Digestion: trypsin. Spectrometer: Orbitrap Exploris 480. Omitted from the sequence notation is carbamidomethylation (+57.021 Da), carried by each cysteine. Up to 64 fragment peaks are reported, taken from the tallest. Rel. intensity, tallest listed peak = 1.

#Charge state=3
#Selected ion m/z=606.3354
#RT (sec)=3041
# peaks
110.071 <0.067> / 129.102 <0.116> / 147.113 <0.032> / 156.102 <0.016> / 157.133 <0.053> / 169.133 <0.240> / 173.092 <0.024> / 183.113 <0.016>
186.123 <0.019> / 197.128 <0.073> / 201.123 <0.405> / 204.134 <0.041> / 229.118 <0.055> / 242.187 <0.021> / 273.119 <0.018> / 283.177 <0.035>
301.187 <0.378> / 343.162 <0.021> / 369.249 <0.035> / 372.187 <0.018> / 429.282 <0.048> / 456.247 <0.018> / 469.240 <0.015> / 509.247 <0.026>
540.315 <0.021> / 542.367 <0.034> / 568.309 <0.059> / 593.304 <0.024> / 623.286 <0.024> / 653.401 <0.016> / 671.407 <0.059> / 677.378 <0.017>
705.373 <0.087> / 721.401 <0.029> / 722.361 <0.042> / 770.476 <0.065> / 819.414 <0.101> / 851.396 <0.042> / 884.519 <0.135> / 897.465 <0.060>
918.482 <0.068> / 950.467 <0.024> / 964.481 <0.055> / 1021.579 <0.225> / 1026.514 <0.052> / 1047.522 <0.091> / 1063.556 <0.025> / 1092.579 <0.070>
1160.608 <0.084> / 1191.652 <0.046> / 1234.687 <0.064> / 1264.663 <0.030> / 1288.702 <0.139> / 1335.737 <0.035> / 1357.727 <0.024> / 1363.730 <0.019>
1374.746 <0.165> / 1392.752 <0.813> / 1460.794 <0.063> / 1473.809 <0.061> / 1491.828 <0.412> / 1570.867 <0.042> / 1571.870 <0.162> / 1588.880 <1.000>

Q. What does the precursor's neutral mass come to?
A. 1815.984 Da, found by subtracting 1.00728 from the m/z and multiplying the difference by 3.

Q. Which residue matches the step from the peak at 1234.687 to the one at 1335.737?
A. Delta = 101.050; match: threonine (T) (residue mass 101.048).

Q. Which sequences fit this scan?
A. DIPVGTNVHNVELKPGK
P(correct): 0.99

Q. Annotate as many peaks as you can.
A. 110.07 [Imm-H]; 129.10 [y1-H2O]; 147.11 [y1]; 169.13 [int PV-CO]; 186.12 [y2-H2O]; 197.13 [int PV]; 201.12 [a2]; 204.13 [y2]; 229.12 [b2]; 242.19 [int LK]; 273.12 [int GTN]; 283.18 [y3-H2O]; 301.19 [y3]; 343.16 [int NVE]; 372.19 [int VGTN]; 429.28 [y4]; 456.25 [int NVEL]; 469.24 [int PVGTN]; 542.37 [y5]; 568.31 [int PVGTNV]; 653.40 [y6-H2O]; 671.41 [y6]; 770.48 [y7]; 884.52 [y8]; 1021.58 [y9]; 1047.52 [b10]; 1234.69 [y11]; 1335.74 [y12]; 1374.75 [y13-H2O]; 1392.75 [y13]; 1473.81 [y14-H2O]; 1491.83 [y14]; 1570.87 [y15-H2O]; 1588.88 [y15]